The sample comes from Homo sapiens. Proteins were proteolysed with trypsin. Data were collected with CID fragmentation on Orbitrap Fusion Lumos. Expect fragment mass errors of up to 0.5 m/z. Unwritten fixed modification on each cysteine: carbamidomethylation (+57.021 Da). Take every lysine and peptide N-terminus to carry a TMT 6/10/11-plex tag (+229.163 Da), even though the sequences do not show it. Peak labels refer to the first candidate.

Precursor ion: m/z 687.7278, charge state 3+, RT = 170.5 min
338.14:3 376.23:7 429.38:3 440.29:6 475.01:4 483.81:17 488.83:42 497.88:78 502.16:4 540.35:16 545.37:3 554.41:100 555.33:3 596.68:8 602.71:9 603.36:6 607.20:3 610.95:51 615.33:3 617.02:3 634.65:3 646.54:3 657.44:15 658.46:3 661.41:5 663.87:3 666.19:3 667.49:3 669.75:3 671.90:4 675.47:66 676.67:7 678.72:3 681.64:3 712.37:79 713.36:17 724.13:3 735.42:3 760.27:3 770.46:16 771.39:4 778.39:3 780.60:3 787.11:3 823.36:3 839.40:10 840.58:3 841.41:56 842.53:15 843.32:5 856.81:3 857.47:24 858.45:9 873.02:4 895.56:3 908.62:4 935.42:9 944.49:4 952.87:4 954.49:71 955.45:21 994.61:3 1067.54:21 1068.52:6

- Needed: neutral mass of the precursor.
  (m/z − 1.00728) × 3 = 2060.162 Da.

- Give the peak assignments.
  502.16 is y5, 615.33 is y6 +L, 712.37 is y7 +P, 841.41 is y8 +E, 954.49 is y9 +I, 1067.54 is y10 +L, 602.71 is y11^2+ +H, 657.44 is b4, 770.46 is b5 +I, 857.47 is b6 +S, 994.61 is b7 +H, 497.88 is b7^2+, 554.41 is b8^2+ +L, 610.95 is b9^2+ +I, 675.47 is b10^2+ +E, 780.60 is b12^2+ +PL, 908.62 is b15^2+ +ANA, 839.40 is b6-H2O, 935.42 is b16-H2O^2+ or b16-NH3^2+, 658.46 is b4 isotope, 713.36 is y7 isotope, 840.58 is b6-H2O isotope, 842.53 is y8 isotope, 858.45 is b6 isotope, 955.45 is y9 isotope, 1068.52 is y10 isotope

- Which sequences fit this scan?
  1. AVQEISHLIEPLANAAR (near certain)

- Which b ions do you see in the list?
  b4, b5, b6, b7, b8, b9, b10, b12 and b15.

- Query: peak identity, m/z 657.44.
  You are looking at b4 at m/z 657.44, which corresponds to the first 4 residues (AVQE), charge 1+.